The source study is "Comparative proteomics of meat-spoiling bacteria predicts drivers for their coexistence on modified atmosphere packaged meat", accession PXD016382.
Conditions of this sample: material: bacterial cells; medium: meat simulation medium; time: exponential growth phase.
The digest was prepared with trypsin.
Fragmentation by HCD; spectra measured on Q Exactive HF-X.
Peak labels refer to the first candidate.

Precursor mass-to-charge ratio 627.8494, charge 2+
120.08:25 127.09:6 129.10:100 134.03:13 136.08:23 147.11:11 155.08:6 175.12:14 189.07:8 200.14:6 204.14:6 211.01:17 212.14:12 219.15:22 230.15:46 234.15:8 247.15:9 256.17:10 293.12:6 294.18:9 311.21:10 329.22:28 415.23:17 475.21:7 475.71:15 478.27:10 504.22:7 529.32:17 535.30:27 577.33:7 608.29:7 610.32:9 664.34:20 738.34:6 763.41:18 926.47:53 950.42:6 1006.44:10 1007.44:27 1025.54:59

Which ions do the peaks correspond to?
147.11 y1 +K
234.15 y2 +S
478.27 y4 +PF
535.30 y5 +G
664.34 y6 +E
763.41 y7 +V
926.47 y8 +Y
1025.54 y9 +V
577.33 y10++ +K
230.15 b2 +TK
329.22 b3 +V
129.10 y1-H2O
212.14 b2-H2O
311.21 b3-H2O
127.09 int GP-CO
155.08 int GP
120.08 Imm-F
136.08 Imm-Y

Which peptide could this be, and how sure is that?
TKVYVEGPFSK
Probability: 99%

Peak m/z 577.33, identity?
At m/z 577.33: y10++, corresponding to the last 10 residues (KVYVEGPFSK), charge 2+.